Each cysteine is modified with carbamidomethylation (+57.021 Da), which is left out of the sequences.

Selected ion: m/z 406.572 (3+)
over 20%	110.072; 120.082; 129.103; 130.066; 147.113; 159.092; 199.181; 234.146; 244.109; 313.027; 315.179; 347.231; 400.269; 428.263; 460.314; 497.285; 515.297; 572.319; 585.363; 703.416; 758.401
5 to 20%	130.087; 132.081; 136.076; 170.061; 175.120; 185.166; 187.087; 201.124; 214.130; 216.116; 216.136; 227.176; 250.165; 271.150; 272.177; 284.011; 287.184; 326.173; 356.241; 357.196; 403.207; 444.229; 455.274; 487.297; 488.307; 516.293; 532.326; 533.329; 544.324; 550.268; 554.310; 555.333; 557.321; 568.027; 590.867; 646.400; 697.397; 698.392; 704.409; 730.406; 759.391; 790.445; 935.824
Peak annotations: 147.113: y1 +K; 234.146: y2 +S; 347.231: y3 +L; 460.314: y4 +I; 646.400: y5 +W; 703.416: y6 +G; 790.445: y7 +S; 214.130: b2 +RG; 315.179: b3 +T; 428.263: b4 +L; 515.297: b5 +S; 572.319: b6 +G; 758.401: b7 +W; 129.103: y1-H2O; 130.087: y1-NH3; 216.136: y2-H2O; 497.285: b5-H2O; 554.310: b6-H2O; 287.184: a3; 400.269: a4; 487.297: a5; 544.324: a6; 730.406: a7; 199.181: int(IL-CO); 201.124: int(LS); 216.116: int(GW-CO); 227.176: int(IL); 244.109: int(GW); 357.196: int(GWI); 444.229: int(LSGW); 159.092: imm W
Rank 1: RGTLSGWILSK, 99%
PTMs: none
Elemental formula: C55H92N16O15
Monoisotopic mass: 1216.6928 Da
Matched intensity: 72%
Taxon: Homo sapiens
Neutral mass: 1216.694 Da
Order not fixed by the main ion series: R1-G2

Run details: The sample derives from Homo sapiens. Fragmentation = HCD.